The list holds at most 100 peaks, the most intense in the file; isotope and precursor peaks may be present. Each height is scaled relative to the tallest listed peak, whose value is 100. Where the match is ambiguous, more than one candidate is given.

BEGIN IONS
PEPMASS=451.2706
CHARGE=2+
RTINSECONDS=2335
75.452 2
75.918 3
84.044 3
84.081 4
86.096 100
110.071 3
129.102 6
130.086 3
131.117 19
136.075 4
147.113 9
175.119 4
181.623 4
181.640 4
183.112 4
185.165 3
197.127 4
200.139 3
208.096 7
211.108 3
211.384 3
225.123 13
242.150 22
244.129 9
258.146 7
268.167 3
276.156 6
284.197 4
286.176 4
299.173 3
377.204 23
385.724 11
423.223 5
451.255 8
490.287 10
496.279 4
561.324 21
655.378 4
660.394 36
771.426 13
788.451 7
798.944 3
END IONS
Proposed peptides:
* IQVALTEK, confident
Chemical formula: C40H72N10O13; Precursor error: -1.5 ppm; Matched intensity: 75%; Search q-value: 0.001; Residues whose order the peaks leave open: none
Fragment annotation:
84.04 Imm-E-H2O
84.08 Imm-K-NH3
86.10 Imm-L/I
129.10 y(1)-H2O+
130.09 y(1)-NH3+
147.11 y(1)+
225.12 b(2)-NH3+
242.15 b(2)+
258.15 y(2)-H2O+
268.17 ALT-H2O internal
276.16 y(2)+
284.20 VAL internal
286.18 ALT internal
299.17 QVA internal
377.20 y(3)+
385.72 y(7)-H2O++
490.29 y(4)+
561.32 y(5)+
660.39 y(6)+
771.43 y(7)-NH3+
788.45 y(7)+

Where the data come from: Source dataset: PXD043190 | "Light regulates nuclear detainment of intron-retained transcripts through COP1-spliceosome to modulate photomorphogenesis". The sample analysed here came from Arabidopsis thaliana. The sample: genotype: DCS3 overexpression (HA tag); treatment: immunoprecipitation bait DCS3 (HA tag). Proteolytic enzyme: trypsin. The measurements used Orbitrap Fusion as the mass spectrometer and HCD for fragmentation.